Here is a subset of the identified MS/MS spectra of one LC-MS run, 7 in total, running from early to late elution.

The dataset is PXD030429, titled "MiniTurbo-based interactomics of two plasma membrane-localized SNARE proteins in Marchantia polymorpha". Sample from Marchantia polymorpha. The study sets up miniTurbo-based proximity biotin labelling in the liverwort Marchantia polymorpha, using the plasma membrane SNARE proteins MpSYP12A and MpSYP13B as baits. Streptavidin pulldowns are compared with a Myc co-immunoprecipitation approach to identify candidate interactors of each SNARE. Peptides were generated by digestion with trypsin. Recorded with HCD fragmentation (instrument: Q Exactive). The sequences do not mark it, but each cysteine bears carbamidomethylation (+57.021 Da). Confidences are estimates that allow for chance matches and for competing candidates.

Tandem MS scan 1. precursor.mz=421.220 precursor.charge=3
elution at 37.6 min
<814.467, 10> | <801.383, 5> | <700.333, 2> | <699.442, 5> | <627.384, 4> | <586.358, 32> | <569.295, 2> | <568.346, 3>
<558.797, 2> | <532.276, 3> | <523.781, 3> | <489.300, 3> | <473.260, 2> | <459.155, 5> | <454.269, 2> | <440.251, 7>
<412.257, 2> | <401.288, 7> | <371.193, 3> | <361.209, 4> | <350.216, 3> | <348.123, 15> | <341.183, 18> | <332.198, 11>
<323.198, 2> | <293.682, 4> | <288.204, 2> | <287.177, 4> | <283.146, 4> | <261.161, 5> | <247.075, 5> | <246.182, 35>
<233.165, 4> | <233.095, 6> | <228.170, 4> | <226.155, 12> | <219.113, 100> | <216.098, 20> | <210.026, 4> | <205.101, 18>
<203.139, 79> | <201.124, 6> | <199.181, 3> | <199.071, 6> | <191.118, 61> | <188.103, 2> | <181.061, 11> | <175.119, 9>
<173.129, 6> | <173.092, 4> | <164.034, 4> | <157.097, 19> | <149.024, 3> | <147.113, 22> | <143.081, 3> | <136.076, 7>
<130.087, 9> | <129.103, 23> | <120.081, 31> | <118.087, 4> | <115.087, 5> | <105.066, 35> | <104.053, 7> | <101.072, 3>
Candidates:
  SQTMDIPKDVK, confident
Modifications: none
Protein's organism: Marchantia polymorpha
Fragment assignments:
* 147.113 = y1
* 246.182 = y2
* 361.209 = y3
* 489.300 = y4
* 586.358 = y5
* 293.682 = y5++
* 699.442 = y6
* 814.467 = y7
* 473.260 = y8++
* 523.781 = y9++
* 216.098 = b2
* 129.103 = y1-H2O
* 130.087 = y1-NH3
* 228.170 = y2-H2O
* 568.346 = y5-H2O
* 199.071 = b2-NH3
* 188.103 = a2
* 341.183 = int(PKD)
* 348.123 = int(TMD)
* 440.251 = int(PKDV)
* 454.269 = int(DIPK)
* 101.072 = Imm-Q
* 104.053 = Imm-M

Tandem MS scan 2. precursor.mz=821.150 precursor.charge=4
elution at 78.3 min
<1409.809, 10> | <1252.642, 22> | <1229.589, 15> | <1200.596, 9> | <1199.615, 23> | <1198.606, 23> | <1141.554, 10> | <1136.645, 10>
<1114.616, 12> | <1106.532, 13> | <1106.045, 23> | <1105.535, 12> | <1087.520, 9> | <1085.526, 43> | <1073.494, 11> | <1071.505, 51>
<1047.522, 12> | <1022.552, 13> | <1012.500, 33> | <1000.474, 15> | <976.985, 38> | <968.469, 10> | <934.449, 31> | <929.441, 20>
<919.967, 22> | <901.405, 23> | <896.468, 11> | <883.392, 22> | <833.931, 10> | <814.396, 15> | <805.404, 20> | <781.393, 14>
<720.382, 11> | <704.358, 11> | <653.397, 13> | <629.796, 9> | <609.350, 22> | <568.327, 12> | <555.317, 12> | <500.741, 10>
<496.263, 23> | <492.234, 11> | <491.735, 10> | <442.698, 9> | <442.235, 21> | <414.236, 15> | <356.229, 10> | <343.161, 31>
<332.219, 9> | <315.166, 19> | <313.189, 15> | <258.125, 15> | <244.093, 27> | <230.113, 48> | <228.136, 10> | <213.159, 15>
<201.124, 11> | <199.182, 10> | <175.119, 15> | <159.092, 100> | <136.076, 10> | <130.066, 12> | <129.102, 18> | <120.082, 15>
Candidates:
  NARDEIDSVAWANGDSQAKPNLFGDLPHSR picked at isotope +1, fairly confident
Modifications: none
Fragment assignments:
* 175.119 = y1
* 496.263 = y4
* 609.350 = y5
* 781.393 = y7
* 1252.642 = y11
* 833.931 = y15++
* 919.967 = y17++
* 976.985 = y18++
* 1012.500 = y19++
* 1105.535 = y20++
* 901.405 = b8
* 1000.474 = b9
* 500.741 = b9++
* 1071.505 = b10
* 968.469 = y18-NH3++
* 883.392 = b8-H2O
* 442.698 = b8-NH3++
* 491.735 = b9-H2O++
* 492.234 = b9-NH3++
* 228.136 = int(NL)
* 258.125 = int(AW)
* 120.082 = Imm-F
* 159.092 = Imm-W
* 1106.045 = y20++ iso1

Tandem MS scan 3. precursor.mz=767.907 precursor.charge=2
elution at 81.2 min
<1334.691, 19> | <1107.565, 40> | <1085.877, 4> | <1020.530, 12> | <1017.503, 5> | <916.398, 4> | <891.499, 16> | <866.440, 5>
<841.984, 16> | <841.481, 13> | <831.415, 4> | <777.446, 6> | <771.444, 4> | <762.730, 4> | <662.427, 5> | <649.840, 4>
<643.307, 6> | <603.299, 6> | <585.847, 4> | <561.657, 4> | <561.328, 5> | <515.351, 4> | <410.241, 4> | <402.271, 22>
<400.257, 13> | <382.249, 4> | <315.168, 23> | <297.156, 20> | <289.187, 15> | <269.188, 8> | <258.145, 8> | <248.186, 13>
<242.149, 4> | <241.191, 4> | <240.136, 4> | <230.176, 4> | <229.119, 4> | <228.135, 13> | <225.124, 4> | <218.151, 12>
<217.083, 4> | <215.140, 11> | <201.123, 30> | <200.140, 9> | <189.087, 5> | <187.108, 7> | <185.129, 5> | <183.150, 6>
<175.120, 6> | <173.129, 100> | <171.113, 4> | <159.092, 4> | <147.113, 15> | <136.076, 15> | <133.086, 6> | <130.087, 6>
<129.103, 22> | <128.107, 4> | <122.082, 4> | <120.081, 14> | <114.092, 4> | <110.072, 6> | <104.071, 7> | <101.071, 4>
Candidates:
  SIGGLSENDFILAAK, confident
Modifications: none
Fragment assignments:
* 147.113 = y1
* 218.151 = y2
* 289.187 = y3
* 402.271 = y4
* 515.351 = y5
* 662.427 = y6
* 777.446 = y7
* 891.499 = y8
* 1020.530 = y9
* 1107.565 = y10
* 1334.691 = y13
* 201.123 = b2
* 258.145 = b3
* 315.168 = b4
* 129.103 = y1-H2O
* 130.087 = y1-NH3
* 200.140 = y2-H2O
* 240.136 = b3-H2O
* 297.156 = b4-H2O
* 410.241 = b5-H2O
* 173.129 = a2
* 171.113 = int(IG)
* 185.129 = int(LA)
* 189.087 = int(SE-CO)
* 217.083 = int(SE)
* 228.135 = int(IGG)
* 120.081 = Imm-F

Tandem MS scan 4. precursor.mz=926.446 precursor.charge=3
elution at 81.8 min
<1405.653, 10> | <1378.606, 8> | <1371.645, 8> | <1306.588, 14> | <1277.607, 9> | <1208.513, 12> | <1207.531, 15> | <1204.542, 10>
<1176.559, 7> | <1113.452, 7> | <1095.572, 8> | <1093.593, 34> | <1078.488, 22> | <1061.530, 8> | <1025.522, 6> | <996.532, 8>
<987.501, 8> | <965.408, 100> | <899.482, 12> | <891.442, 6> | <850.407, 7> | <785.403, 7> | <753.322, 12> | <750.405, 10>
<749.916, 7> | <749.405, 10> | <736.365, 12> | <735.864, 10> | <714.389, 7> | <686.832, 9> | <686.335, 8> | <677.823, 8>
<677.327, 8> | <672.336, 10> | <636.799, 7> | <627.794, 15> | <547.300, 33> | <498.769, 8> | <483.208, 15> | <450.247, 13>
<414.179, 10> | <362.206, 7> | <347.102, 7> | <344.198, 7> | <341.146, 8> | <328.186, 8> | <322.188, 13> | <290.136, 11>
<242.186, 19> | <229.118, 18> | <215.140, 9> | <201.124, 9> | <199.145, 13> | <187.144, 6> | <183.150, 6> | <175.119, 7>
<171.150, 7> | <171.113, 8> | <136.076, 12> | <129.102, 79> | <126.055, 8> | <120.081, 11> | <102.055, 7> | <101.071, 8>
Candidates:
  LKPNEVGCASDTVVVEIPDMMQESK picked at isotope +1, fairly confident
Modifications: only the fixed ones
Fragment assignments:
* 753.322 = y6
* 965.408 = y8
* 483.208 = y8++
* 1078.488 = y9
* 1207.531 = y10
* 1306.588 = y11
* 1405.653 = y12
* 242.186 = b2
* 636.799 = b12++
* 1371.645 = b13
* 686.335 = b13++
* 735.864 = b14++
* 785.403 = b15++
* 129.102 = y1-H2O
* 627.794 = b12-H2O++
* 677.327 = b13-H2O++
* 677.823 = b13-NH3++
* 328.186 = int(VVE)
* 341.146 = int(PNE)
* 101.071 = Imm-Q
* 102.055 = Imm-E
* 686.832 = b13++ iso1
* 736.365 = b14++ iso1

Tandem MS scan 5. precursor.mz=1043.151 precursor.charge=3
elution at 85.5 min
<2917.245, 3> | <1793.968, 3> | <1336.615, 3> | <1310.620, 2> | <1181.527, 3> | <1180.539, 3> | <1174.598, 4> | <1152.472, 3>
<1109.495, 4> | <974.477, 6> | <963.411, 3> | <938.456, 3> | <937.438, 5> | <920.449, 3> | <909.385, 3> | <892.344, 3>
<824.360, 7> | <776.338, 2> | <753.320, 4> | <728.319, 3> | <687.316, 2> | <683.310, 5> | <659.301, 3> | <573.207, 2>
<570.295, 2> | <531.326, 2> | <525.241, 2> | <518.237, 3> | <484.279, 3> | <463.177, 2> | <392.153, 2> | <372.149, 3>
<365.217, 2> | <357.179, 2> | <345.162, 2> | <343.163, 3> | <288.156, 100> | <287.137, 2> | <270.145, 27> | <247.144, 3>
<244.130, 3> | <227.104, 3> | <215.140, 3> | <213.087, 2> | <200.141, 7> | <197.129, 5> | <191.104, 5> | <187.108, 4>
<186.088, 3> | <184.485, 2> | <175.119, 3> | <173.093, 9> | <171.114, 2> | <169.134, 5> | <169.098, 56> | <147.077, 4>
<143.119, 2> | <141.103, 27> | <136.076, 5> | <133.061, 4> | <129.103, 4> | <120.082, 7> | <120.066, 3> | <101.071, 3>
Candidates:
  KYM[Oxidation]NEAALGDANADAIAQGNFFEDAPVPAT, fairly confident
Modifications: oxidation on M3
Protein's organism: Marchantia polymorpha
Fragment assignments:
* 120.066 = y1
* 191.104 = y2
* 288.156 = y3
* 484.279 = y5
* 753.320 = b6
* 824.360 = b7
* 937.438 = b8
* 1109.495 = b10
* 1180.539 = b11
* 683.310 = b13++
* 776.338 = b15++
* 173.093 = y2-H2O
* 270.145 = y3-H2O
* 141.103 = int(AP-CO)
* 143.119 = int(LG-CO)
* 169.098 = int(AP)
* 169.134 = int(PV-CO)
* 171.114 = int(LG)
* 186.088 = int(AN)
* 197.129 = int(PV)
* 357.179 = int(ALGD)
* 365.217 = int(APVP)
* 372.149 = int(DANA)
* 101.071 = Imm-Q
* 120.082 = Imm-F
* 136.076 = Imm-Y

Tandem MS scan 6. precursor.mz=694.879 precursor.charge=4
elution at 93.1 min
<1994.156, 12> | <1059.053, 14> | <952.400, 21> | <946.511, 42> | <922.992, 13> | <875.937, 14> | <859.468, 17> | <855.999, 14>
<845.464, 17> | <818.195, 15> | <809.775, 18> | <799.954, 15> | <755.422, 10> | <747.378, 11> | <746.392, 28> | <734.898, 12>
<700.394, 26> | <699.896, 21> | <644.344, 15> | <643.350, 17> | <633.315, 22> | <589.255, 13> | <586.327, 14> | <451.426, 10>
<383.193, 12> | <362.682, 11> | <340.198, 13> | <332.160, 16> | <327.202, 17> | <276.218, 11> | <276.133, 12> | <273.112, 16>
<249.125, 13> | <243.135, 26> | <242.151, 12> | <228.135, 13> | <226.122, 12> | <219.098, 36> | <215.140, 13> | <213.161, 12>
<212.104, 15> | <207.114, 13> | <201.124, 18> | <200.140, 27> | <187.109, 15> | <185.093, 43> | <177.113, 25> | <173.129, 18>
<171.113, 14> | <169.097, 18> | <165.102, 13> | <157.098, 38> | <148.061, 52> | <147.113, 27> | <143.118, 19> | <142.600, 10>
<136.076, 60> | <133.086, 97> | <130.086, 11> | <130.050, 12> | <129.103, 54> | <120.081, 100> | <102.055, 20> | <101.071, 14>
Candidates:
  SPFQEFTDLLAKPNKITVLEEVEK picked at isotope +1, fairly confident
Modifications: none
Fragment assignments:
* 147.113 = y1
* 633.315 = y5
* 746.392 = y6
* 845.464 = y7
* 946.511 = y8
* 699.896 = y12++
* 855.999 = y15++
* 185.093 = b2
* 332.160 = b3
* 589.255 = b5
* 952.400 = b8
* 644.344 = b17+++
* 129.103 = y1-H2O
* 130.086 = y1-NH3
* 755.422 = y13-NH3++
* 157.098 = a2
* 340.198 = int(KPN)
* 101.071 = Imm-Q
* 102.055 = Imm-E
* 120.081 = Imm-F
* 700.394 = y12++ iso1

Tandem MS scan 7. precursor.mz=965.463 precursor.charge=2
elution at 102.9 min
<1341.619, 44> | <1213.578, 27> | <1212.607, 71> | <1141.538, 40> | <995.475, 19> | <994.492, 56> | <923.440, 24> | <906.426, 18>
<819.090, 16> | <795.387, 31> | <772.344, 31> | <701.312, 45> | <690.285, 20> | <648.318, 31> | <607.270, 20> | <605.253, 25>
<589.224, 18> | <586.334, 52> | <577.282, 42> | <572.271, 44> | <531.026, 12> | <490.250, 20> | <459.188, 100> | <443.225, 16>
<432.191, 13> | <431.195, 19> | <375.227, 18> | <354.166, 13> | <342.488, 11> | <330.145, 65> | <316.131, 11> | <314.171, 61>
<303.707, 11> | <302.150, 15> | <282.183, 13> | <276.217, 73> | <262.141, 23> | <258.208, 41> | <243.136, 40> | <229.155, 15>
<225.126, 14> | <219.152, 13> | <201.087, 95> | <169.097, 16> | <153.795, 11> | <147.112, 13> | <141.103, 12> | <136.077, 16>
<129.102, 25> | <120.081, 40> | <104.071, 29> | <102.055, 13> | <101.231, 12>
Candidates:
  QFAELEAFAQFASDLDK, confident
Modifications: none
Fragment assignments:
* 147.112 = y1
* 262.141 = y2
* 375.227 = y3
* 490.250 = y4
* 577.282 = y5
* 648.318 = y6
* 795.387 = y7
* 923.440 = y8
* 994.492 = y9
* 1141.538 = y10
* 1212.607 = y11
* 1341.619 = y12
* 129.102 = y1-H2O
* 906.426 = y8-NH3
* 330.145 = b3-NH3
* 459.188 = b4-NH3
* 572.271 = b5-NH3
* 701.312 = b6-NH3
* 772.344 = b7-NH3
* 201.087 = int(AE)
* 243.136 = int(EL)
* 314.171 = int(AEL)
* 102.055 = Imm-E
* 120.081 = Imm-F